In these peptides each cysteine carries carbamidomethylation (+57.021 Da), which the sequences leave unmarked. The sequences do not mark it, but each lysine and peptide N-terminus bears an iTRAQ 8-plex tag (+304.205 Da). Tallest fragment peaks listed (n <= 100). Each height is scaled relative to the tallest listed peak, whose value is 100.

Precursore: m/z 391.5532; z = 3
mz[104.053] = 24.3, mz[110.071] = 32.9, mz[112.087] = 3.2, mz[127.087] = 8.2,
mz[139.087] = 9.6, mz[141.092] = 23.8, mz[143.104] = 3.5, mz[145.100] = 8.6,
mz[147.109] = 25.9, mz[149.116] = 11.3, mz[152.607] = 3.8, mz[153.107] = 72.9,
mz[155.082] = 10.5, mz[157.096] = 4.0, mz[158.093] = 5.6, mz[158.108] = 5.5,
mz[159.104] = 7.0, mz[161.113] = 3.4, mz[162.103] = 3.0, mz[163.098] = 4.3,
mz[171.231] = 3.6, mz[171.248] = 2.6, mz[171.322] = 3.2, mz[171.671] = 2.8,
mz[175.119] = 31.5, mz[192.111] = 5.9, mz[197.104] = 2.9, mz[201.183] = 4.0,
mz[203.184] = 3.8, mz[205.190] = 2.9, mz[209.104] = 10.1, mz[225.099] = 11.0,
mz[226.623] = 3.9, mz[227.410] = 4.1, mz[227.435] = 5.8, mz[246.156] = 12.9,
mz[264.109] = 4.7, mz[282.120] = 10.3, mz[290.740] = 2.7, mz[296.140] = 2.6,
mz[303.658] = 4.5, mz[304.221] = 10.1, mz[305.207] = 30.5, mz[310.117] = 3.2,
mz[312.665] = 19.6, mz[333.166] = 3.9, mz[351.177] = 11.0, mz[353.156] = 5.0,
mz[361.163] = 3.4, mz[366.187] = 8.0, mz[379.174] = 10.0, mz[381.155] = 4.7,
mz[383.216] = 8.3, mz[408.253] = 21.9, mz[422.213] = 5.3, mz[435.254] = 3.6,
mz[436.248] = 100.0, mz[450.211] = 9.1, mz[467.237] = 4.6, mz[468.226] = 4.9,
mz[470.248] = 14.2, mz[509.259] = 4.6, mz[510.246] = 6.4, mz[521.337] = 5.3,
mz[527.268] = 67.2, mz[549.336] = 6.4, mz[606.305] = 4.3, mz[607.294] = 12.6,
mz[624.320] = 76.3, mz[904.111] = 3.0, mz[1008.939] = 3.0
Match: MLPGSHAR (prob. 0.99)
PTMs: only the fixed ones | Molecular formula: C43[13C]7H85N16[15N]O13S | Bond coverage: 6 of 7 | Measured neutral mass: 1171.638 Da | Stretches of unproven order: M1-L2
Fragment matches:
- y6, 624.320
- y5, 527.268
- H immonium, 110.071
- y1, 175.119
- M immonium, 104.053
- y6++, 312.665
- y4, 470.248
- y2, 246.156
- y6-NH3, 607.294
- internal SH, 225.099
- internal PG, 155.082
- internal GSH, 282.120
- internal HA, 209.104
- internal PGSH, 379.174
- internal PGSHA, 450.211
- y3, 383.216
- internal PG-CO, 127.087
- y3-NH3, 366.187
- y5-NH3, 510.246
- b2, 549.336
- y3++, 192.111
- y1-NH3, 158.093
- internal GSHA, 353.156
- internal GSH-H2O, 264.109
- y5-H2O, 509.259
- y6-H2O++, 303.658
- y6-H2O, 606.305
- y4-H2O++, 226.623
- R-NH3 immonium, 112.087
- internal SH-CO, 197.104

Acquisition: The sample is from Capra hircus. Sample details: strain: Anhui white goat; material: ovary; itraq mix: prepubertal and pubertal ovaries. Peptides were generated by digestion with trypsin. The spectra were recorded on Q Exactive HF.